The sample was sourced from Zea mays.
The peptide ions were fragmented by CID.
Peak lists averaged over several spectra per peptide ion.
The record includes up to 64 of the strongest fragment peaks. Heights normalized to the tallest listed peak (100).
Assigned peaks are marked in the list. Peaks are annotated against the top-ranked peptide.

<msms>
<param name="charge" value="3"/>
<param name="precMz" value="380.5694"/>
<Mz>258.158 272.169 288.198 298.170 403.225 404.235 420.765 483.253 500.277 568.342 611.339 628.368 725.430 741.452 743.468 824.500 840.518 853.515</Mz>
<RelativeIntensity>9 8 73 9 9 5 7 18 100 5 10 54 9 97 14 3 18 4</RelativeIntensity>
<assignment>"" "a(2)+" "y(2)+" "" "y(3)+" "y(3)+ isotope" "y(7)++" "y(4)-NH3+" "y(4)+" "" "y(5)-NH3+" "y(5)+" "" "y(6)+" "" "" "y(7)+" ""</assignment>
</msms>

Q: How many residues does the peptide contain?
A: Number of residues: 9.

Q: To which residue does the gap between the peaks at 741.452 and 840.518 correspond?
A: The difference is 99.066, which corresponds to valine (V), residue mass 99.068.

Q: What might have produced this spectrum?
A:
- LWVLKPDLR	99%

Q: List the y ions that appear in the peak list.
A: y2, y3, y4, y5, y6 and y7.

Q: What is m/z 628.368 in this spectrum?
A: m/z 628.368: y(5)+, the last 5 residues (KPDLR), charge 1+.

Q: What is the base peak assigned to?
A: The peak at m/z 500.277 belongs to y(4)+, i.e. the last 4 residues (PDLR), charge 1+.